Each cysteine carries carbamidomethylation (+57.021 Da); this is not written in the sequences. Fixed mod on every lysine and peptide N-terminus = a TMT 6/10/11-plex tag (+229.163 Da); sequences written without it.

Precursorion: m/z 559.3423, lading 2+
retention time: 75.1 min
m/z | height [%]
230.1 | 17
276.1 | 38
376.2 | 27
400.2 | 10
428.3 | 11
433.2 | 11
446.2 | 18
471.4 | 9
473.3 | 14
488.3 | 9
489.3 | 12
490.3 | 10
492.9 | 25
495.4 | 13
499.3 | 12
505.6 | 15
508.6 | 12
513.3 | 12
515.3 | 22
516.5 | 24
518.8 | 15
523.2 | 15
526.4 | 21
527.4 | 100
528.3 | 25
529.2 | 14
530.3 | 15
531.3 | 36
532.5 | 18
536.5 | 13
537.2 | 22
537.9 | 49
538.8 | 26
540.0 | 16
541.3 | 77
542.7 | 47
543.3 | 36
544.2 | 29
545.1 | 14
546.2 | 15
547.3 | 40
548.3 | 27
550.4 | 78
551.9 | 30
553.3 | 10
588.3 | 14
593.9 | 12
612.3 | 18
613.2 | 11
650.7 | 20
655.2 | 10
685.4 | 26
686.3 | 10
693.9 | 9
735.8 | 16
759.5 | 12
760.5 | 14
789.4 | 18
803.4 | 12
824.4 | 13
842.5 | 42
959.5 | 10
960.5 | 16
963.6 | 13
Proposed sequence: VVAITETR (confidence 0.95)
Modifications: only the fixed ones
Formula: C46[13C]4H89N12[15N]O15
Precursor mass error: -0.5 ppm
Intensity explained: 17%
Bond coverage: 5 of 7
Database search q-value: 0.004
Protein: Msx2-interacting protein (Spen, Q62504)
Protein positions: 2348-2355
Order taken from the database: T5-E6, T7-R8
What each peak is: y2 276.1 | a2 400.2 | b2 428.3 | a3 471.4 | y4-18 488.3 | b3 499.3 | precursor-18^2+ 550.4 | b4 612.3 | y7 789.4 | b6 842.5

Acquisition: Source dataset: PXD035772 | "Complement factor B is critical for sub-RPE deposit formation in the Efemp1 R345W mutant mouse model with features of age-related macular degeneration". The analysed material came from Mus musculus. Digestion: trypsin. Instrument: Orbitrap Fusion Lumos; fragmentation: CID. Low-resolution MS/MS; allow 0.5 m/z on fragment masses.